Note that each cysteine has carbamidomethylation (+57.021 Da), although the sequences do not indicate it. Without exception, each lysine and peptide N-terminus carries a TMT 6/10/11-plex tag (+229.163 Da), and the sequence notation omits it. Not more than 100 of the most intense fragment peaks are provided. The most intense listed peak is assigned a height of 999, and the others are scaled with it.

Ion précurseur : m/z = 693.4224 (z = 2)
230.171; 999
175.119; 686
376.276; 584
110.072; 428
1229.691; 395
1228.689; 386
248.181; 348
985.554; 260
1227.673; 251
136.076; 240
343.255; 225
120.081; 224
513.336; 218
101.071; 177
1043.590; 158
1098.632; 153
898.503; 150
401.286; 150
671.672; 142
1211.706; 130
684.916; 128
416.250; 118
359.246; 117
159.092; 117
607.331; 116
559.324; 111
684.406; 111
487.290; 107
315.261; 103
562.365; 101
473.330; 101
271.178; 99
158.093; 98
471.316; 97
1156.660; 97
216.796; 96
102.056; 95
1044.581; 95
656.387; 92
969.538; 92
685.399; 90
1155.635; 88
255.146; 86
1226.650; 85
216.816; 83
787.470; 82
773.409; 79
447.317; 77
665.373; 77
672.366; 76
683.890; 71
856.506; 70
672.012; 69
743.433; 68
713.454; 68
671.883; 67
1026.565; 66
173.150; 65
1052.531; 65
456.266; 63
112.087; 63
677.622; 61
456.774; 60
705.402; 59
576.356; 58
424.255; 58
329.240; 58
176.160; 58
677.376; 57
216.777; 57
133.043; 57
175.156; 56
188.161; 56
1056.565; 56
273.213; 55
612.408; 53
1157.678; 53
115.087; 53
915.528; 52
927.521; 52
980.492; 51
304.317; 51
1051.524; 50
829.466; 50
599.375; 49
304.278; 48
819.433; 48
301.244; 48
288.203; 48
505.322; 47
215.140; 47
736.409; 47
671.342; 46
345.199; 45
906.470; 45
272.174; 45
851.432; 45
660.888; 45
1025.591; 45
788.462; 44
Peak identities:
101.071	imm(Q)
102.056	imm(E)
112.087	imm(R-NH3)
158.093	y1-NH3+
175.119	y1+
230.171	intact tag
271.178	y2-NH3+
288.203	y2+
315.261	a1+
343.255	b1+
401.286	y3+
471.316	b2+
599.375	b3+
656.387	b4+
684.406	parent-H2O++
684.916	parent-NH3++
743.433	b5+
787.470	y7+
856.506	b6+
898.503	y8-NH3+
915.528	y8+
985.554	b7+
1025.591	y9-H2O+
1026.565	y9-NH3+
1043.590	y9+
1098.632	b8+
1211.706	b9+
Best match: LQQGSLELLR (99%)
Formula: C58[13C]4H109N16[15N]O18 | Calculated monoisotopic mass: 1384.8241 Da | Intensity explained: 37% | Bonds covered: 9 of 9 | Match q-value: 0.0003 | Protein match: Nucleoporin 205 (Nup205, A0A8I5ZJ67) | Position in protein: 1607-1616 | Order taken from the database: none

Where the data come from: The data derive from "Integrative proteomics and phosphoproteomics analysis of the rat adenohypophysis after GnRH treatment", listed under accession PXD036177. Organism: Rattus norvegicus. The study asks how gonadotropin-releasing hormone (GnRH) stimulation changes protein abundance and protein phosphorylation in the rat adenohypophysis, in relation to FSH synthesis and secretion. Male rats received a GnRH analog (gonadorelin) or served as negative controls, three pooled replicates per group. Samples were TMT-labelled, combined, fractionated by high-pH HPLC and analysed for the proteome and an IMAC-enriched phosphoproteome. The sample: material: adenohypophysis; multiplexed conditions: negative control and GnRH (gonadorelin) treated. Proteins were digested with trypsin. Note that the data were acquired on Q Exactive HF with HCD fragmentation.